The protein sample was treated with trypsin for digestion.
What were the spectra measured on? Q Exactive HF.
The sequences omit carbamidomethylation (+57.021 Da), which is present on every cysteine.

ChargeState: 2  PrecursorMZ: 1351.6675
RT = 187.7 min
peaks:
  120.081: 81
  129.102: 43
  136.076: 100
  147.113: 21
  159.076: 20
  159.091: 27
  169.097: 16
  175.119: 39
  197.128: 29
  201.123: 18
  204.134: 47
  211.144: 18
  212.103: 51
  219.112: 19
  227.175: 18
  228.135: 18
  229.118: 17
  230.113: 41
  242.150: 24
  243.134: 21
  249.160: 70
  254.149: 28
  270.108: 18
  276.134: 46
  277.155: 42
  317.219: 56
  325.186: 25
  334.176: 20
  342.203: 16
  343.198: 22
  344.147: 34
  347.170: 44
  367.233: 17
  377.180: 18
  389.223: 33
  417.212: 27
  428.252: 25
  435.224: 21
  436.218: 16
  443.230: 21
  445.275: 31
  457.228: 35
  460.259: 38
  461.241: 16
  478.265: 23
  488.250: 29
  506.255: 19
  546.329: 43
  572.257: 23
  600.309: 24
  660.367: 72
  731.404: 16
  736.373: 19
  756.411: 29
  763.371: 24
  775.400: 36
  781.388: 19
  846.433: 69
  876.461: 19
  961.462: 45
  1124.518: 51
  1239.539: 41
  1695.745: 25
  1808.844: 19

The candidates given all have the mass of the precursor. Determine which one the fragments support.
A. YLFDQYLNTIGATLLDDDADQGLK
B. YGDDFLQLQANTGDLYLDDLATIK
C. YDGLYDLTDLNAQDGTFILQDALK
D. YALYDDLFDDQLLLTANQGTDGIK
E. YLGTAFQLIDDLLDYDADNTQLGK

Choice E, YLGTAFQLIDDLLDYDADNTQLGK.

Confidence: high
Ion assignments: [(147.113, "y1"), (204.134, "y2"), (317.219, "y3"), (445.275, "y4"), (546.329, "y5"), (660.367, "y6"), (775.400, "y7"), (846.433, "y8"), (961.462, "y9"), (1124.518, "y10"), (1239.539, "y11"), (1695.745, "y15"), (1808.844, "y16"), (277.155, "b2"), (334.176, "b3"), (435.224, "b4"), (506.255, "b5"), (781.388, "b7"), (129.102, "y1-H2O"), (428.252, "y4-NH3"), (417.212, "b4-H2O"), (488.250, "b5-H2O"), (763.371, "b7-H2O"), (876.461, "b8-H2O"), (249.160, "a2"), (478.265, "a5"), (159.076, "GT internal"), (201.123, "ID-CO internal"), (212.103, "TQ-H2O internal"), (219.112, "AF internal"), (227.175, "LI internal"), (229.118, "ID internal"), (230.113, "TQ internal"), (242.150, "QL internal"), (276.134, "FQ internal"), (325.186, "TQL-H2O internal"), (342.203, "LID internal"), (343.198, "TQL internal"), (344.147, "IDD internal"), (347.170, "AFQ internal"), (377.180, "GTAF internal"), (457.228, "LIDD internal"), (460.259, "AFQL internal"), (120.081, "immonium F"), (136.076, "immonium Y")]